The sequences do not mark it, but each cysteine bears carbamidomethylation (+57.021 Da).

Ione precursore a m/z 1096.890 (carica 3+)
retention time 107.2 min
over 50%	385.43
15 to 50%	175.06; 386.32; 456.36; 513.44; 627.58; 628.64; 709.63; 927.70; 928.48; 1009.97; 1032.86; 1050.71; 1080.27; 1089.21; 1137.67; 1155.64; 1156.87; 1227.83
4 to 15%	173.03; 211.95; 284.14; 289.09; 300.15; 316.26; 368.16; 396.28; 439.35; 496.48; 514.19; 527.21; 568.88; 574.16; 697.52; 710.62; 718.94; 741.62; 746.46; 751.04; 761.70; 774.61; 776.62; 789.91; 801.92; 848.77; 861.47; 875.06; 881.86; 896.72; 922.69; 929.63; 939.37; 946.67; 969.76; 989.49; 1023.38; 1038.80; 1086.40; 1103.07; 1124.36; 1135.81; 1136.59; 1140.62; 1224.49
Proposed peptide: GEPVLGGVFAPATEQFYEAVAGEGATLNGAPIR
Estimated probability: 90%
PTMs: none
Molecular formula: C148H226N38O47
Share of listed intensity explained: 40%
Bond coverage: 11 of 32
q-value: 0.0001
Precursor neutral mass: 3287.648 Da
Peak labels: 175.06 = y1, 385.43 = y3, 456.36 = y4, 513.44 = y5, 627.58 = y6, 969.76 = y10, 1155.64 = y12, 284.14 = b3, 496.48 = b5, 709.63 = b8, 927.70 = b10, 439.35 = y4-17, 1137.67 = y12-18, 386.32 = y3 iso1, 628.64 = y6 iso1, 710.62 = b8 iso1

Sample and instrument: The sample was obtained from Methylorubrum extorquens PA1. Sample details: strain: PA1; material: bacterial cells. Proteolysis was carried out with trypsin. Instrument = Orbitrap Fusion; fragmentation = HCD. MS2 resolution: low (0.5 m/z tolerance).